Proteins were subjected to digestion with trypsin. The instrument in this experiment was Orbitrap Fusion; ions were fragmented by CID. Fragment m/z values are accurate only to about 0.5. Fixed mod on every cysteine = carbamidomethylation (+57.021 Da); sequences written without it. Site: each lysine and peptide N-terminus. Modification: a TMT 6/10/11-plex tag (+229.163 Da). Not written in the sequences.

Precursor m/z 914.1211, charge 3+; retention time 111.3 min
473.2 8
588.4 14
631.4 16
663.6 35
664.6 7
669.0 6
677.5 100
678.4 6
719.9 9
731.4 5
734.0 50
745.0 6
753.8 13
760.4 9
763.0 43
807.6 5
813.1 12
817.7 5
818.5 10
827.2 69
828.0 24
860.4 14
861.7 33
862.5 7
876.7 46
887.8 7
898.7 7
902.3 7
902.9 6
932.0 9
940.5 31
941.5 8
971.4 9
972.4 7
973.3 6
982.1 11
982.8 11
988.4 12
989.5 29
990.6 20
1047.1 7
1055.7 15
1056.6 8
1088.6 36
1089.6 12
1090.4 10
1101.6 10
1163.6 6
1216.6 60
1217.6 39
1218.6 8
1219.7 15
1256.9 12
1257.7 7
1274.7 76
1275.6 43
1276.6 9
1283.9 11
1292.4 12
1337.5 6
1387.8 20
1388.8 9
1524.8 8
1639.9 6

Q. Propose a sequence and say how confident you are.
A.
* NQMQEQLDHLGEVQTESAGIQR - 99%

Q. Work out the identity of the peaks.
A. 473.2 = y4; 631.4 = y6; 760.4 = y7; 861.7 = y8; 989.5 = y9; 1088.6 = y10; 1274.7 = y12; 1387.8 = y13; 1524.8 = y14; 763.0 = y14++; 1639.9 = y15; 731.4 = b4; 860.4 = b5; 988.4 = b6; 1101.6 = b7; 1216.6 = b8; 677.5 = b9++; 734.0 = b10++; 827.2 = b12++; 876.7 = b13++; 940.5 = b14++; 1055.7 = b16++; 1219.7 = b20++; 1283.9 = b21++; 982.1 = b15-H2O++; 971.4 = b6-NH3 or y9-H2O; 862.5 = y8 M+1; 990.6 = y9 M+1; 1089.6 = y10 M+1; 1275.6 = y12 M+1; 1388.8 = y13 M+1